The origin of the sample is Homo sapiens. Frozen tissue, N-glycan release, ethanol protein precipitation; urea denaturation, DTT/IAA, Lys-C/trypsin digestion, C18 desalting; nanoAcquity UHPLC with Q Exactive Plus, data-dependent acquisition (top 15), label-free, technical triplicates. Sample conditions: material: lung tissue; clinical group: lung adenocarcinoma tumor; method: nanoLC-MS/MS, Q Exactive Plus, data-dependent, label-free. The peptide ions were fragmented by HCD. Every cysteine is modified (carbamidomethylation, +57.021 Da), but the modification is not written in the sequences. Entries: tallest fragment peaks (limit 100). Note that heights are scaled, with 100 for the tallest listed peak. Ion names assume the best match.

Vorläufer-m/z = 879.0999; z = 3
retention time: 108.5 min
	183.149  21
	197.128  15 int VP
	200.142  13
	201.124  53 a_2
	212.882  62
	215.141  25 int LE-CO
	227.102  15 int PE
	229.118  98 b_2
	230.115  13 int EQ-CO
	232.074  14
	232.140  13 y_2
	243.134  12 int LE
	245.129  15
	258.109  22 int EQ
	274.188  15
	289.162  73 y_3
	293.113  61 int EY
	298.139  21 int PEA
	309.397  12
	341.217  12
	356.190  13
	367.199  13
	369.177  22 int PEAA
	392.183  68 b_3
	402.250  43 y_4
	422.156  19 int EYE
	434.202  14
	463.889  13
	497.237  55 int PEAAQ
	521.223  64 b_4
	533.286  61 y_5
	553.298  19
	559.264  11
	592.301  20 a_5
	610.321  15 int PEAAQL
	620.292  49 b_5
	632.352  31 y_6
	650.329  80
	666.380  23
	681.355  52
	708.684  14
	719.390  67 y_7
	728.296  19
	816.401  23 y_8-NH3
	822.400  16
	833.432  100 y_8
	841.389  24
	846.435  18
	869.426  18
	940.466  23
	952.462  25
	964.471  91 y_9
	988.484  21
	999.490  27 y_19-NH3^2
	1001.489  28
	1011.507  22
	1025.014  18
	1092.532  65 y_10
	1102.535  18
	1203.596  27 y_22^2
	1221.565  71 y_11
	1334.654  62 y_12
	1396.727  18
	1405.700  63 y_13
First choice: VEYEVPEAAQLALEQMNSVMLGGR at M+1 (prob. 85%)
Modified residues: none
Chemical formula: C113H184N30O38S2
Calculated mass: 2633.2829 Da
Cleavages seen: 16 of 23
Taxon: Homo sapiens
Measured neutral mass: 2634.278 Da (M+1 peak)
Order not shown by the fragments: V1-E2, P6-L11, G23-R24